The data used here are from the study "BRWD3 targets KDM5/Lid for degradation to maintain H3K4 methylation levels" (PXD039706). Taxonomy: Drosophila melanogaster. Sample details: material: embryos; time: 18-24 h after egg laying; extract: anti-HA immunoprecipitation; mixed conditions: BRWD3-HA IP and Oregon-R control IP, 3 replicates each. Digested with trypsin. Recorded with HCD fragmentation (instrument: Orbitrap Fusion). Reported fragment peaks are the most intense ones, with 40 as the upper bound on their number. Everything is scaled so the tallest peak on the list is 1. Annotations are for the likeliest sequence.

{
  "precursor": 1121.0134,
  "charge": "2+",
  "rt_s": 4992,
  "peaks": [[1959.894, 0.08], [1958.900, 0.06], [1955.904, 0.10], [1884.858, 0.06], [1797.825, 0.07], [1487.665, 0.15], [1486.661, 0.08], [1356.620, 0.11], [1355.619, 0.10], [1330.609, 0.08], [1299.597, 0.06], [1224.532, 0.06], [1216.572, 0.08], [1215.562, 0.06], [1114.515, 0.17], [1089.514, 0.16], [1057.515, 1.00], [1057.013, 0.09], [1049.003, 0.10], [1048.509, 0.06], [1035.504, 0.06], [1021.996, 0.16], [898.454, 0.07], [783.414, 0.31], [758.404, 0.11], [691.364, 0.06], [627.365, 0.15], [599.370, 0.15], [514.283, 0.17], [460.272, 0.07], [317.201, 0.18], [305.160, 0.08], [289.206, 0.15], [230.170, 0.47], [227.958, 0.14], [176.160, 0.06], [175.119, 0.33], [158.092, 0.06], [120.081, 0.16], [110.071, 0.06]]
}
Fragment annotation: y1 +R at 175.119; y6 at 783.414; y9 +SED at 1114.515; y10 +T at 1215.562; b1 +(tmt)-S at 317.201; b4 +M(ox)NI at 691.364; y1-NH3 at 158.092; y2-NH3 at 305.160; y13-CH4SO at 1486.661; b3-CH4SO at 514.283; b4-CH4SO at 627.365; a1 at 289.206; Imm-F at 120.081; intact tag at 230.170; y10 M+1 at 1216.572
Best hit: (tmt)-SM(ox)NIM(ox)GMTSEDFNSIFR - 65%; alternatively (tmt)-SM(ox)NIMGM(ox)TSEDFNSIFR - 20%
The fragments leave the site open.
Precursor neutral mass: 2240.012 Da